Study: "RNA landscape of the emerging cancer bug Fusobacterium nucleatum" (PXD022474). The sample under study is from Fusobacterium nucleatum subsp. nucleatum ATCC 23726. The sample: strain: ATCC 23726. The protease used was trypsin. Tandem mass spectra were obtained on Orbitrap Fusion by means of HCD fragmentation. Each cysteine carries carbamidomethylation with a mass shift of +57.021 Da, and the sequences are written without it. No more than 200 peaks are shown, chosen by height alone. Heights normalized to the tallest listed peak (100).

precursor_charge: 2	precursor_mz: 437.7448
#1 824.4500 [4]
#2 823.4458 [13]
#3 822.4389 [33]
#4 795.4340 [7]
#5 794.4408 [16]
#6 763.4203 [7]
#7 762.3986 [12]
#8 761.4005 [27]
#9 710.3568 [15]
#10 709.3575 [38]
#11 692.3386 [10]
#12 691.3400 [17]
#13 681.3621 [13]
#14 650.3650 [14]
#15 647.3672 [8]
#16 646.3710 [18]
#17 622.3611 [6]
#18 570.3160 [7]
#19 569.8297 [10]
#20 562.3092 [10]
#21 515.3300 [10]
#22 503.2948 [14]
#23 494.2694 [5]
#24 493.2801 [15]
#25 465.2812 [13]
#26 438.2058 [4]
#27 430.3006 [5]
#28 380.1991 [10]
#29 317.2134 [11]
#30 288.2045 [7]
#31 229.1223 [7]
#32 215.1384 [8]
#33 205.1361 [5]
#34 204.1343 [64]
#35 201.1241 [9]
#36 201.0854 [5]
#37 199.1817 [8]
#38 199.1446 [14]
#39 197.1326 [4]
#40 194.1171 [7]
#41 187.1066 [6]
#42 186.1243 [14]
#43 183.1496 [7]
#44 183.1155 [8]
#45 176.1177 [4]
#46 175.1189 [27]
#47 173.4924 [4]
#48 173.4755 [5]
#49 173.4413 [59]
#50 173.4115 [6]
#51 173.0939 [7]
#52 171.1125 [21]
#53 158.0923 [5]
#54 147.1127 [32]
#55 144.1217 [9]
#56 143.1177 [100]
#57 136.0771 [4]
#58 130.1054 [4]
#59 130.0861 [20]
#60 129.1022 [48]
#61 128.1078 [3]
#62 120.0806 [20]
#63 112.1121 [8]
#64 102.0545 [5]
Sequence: IDMNLLR
Confidence: probable
Competing matches: none
Precursor mass error: +0.9 ppm; Intensity explained: 13%; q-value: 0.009; Protein: MORN repeat protein (HMPREF0397_0213, D5RAH8); Protein's organism: Fusobacterium nucleatum
Marked peaks: y1 175.1189, y2 288.2045, y4 515.3300, y5 646.3710, y6 761.4005, b2 229.1223, y1-NH3 158.0923, a2 201.1241, y6 13C 762.3986